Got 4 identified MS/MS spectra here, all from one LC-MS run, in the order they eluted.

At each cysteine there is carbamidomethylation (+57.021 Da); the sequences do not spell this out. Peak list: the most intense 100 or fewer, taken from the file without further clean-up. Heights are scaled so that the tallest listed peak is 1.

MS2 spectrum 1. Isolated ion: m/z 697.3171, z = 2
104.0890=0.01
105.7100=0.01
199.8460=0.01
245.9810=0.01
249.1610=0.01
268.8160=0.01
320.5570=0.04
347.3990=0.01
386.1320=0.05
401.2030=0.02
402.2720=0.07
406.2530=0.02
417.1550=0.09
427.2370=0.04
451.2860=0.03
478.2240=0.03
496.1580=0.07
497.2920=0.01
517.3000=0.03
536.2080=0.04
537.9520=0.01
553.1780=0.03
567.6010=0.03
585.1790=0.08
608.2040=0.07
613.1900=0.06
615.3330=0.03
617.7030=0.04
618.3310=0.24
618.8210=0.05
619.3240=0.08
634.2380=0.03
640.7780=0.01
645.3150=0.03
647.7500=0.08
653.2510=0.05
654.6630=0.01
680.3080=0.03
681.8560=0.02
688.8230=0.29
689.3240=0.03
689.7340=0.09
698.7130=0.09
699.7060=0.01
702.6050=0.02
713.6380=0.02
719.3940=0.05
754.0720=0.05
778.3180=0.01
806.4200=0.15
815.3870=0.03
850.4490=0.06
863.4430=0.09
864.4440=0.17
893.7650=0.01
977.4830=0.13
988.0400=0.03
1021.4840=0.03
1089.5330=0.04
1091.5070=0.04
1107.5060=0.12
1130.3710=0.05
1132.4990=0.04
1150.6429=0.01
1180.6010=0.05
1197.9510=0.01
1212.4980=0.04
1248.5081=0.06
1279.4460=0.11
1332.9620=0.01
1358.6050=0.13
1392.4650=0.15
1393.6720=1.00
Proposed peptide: GTEENGSTTDGVVK [good, 90%]
Chemical formula: C55H92N16O26
Theoretical neutral mass: 1392.6369 Da
Precursor neutral mass: 1392.620 Da
Fragment annotation: 402.2720: y4 | 517.3000: y5 | 618.3310: y6 | 719.3940: y7 | 806.4200: y8 | 863.4430: y9 | 977.4830: y10 | 417.1550: b4 | 688.8230: precursor-NH3²⁺ | 689.3240: precursor-NH3²⁺ 13C

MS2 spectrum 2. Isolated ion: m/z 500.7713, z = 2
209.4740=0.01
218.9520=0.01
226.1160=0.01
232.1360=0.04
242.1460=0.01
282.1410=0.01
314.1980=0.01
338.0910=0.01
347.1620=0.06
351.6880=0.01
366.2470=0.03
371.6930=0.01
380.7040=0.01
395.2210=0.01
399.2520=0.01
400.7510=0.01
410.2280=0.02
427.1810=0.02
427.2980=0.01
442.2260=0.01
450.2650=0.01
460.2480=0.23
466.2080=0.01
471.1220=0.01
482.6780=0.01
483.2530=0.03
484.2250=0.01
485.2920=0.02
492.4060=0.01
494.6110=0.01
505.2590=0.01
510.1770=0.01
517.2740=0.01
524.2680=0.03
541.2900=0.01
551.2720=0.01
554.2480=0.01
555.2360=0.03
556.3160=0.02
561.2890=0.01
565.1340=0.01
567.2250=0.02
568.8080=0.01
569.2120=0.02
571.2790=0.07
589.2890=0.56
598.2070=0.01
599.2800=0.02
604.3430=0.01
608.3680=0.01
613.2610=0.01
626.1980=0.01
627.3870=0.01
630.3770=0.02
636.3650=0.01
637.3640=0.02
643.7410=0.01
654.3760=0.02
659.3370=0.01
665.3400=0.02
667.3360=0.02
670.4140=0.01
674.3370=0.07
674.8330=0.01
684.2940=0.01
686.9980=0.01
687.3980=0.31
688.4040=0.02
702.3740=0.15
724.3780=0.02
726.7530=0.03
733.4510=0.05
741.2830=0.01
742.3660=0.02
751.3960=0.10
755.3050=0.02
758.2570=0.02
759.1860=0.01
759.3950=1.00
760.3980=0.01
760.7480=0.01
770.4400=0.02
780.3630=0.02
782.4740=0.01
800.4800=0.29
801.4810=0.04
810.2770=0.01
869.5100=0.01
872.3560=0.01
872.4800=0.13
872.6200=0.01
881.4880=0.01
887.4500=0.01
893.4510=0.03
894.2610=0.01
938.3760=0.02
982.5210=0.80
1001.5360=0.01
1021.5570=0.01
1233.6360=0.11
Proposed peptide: QLGLELDGR [firm, 99%]
Chemical formula: C42H73N13O15
Theoretical neutral mass: 999.5349 Da
Precursor neutral mass: 999.528 Da
Fragment annotation: 232.1360: y2 | 347.1620: y3 | 460.2480: y4 | 589.2890: y5 | 702.3740: y6 | 351.6880: y6²⁺ | 759.3950: y7 | 872.4800: y8 | 242.1460: b2 | 541.2900: b5 | 654.3760: b6 | 571.2790: y5-H2O | 742.3660: y7-NH3 | 371.6930: y7-NH3²⁺ | 282.1410: b3-NH3 | 395.2210: b4-NH3 | 524.2680: b5-NH3 | 636.3650: b6-H2O | 637.3640: b6-NH3 | 751.3960: b7-H2O | 760.3980: y7 13C

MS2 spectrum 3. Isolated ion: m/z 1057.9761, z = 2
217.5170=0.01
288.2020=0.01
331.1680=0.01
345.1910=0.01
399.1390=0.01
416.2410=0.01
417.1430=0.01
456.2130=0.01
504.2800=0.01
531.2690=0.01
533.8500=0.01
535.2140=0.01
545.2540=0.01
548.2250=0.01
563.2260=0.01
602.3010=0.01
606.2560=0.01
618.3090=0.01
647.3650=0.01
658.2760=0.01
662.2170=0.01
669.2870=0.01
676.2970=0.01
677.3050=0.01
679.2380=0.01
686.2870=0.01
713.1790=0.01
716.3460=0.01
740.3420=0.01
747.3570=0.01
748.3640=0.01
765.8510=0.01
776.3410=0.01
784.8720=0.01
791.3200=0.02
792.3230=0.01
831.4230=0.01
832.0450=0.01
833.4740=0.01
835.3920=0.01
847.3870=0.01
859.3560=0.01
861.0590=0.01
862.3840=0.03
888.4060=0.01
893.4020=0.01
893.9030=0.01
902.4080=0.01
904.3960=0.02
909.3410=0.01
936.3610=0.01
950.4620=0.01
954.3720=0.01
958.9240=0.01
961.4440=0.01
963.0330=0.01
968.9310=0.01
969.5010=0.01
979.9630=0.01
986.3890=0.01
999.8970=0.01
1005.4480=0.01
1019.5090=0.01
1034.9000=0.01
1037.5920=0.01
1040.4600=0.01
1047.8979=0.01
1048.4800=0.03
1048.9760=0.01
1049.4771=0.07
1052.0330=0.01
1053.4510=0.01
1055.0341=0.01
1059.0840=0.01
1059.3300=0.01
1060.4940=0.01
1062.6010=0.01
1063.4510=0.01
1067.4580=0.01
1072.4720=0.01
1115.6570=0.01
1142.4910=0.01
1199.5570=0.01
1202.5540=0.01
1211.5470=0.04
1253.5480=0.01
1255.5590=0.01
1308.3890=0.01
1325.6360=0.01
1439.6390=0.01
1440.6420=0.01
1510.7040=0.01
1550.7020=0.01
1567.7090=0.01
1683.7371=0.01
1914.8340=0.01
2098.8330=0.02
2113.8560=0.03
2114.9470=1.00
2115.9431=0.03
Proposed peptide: ISESMGADLYSVDENSELR [good, 90%]
Chemical formula: C87H139N23O36S
Theoretical neutral mass: 2113.9474 Da
Precursor neutral mass: 2113.938 Da
Fragment annotation: 288.2020: y2 | 504.2800: y4 | 618.3090: y5 | 747.3570: y6 | 862.3840: y7 | 961.4440: y8 | 1048.4800: y9 | 1211.5470: y10 | 1439.6390: y12 | 1510.7040: y13 | 1567.7090: y14 | 893.4020: y16²⁺ | 1914.8340: y17 | 548.2250: b5 | 676.2970: b7 | 791.3200: b8 | 904.3960: b9 | 1067.4580: b10 | 1253.5480: b12 | 1550.7020: y14-NH3 | 658.2760: b7-H2O | 1049.4771: precursor-NH3²⁺ | 792.3230: b8 13C | 1440.6420: y12 13C

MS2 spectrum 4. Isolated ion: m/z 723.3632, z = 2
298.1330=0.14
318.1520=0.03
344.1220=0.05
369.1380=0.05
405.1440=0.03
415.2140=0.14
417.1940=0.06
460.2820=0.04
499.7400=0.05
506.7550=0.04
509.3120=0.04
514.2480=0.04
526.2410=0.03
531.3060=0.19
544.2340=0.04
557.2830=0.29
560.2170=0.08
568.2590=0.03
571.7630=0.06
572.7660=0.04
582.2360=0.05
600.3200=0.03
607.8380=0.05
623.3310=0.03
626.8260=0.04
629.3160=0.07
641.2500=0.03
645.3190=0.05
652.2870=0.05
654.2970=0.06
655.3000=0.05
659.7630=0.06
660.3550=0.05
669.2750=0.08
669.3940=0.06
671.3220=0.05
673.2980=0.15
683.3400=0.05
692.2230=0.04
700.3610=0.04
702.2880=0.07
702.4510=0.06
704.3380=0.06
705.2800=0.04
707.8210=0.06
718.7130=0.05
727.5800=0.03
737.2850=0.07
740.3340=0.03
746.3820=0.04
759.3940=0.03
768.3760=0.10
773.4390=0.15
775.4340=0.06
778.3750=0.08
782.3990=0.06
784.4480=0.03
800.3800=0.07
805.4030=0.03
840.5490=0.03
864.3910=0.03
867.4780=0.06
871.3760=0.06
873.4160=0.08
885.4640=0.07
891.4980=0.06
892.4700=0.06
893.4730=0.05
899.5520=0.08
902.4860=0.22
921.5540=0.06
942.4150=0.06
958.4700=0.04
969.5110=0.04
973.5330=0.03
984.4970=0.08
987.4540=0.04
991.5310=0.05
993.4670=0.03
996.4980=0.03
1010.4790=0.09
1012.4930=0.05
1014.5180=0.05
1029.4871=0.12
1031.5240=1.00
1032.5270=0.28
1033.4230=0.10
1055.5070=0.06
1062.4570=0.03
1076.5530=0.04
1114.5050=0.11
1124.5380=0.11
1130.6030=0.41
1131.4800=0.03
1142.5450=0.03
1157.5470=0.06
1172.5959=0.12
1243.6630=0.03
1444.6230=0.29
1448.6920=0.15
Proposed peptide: DSLVEELEAAELK [firm, 99%]
Chemical formula: C62H104N14O25
Theoretical neutral mass: 1444.7297 Da
Precursor neutral mass: 1444.712 Da
Fragment annotation: 460.2820: y4 | 531.3060: y5 | 660.3550: y6 | 773.4390: y7 | 902.4860: y8 | 1031.5240: y9 | 1130.6030: y10 | 1243.6630: y11 | 415.2140: b4 | 673.2980: b6 | 885.4640: y8-NH3 | 1014.5180: y9-NH3 | 557.2830: y10-NH3²⁺ | 526.2410: b5-H2O | 768.3760: b7-H2O | 1032.5270: y9 13C

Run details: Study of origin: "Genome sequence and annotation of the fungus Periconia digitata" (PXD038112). The sample originates from Periconia digitata. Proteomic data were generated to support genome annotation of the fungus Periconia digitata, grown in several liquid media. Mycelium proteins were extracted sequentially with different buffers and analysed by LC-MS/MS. Experimental condition: strain: Y3 (CNCM I-4278); material: mycelium. The digest was prepared with trypsin. Instrument = timsTOF Pro.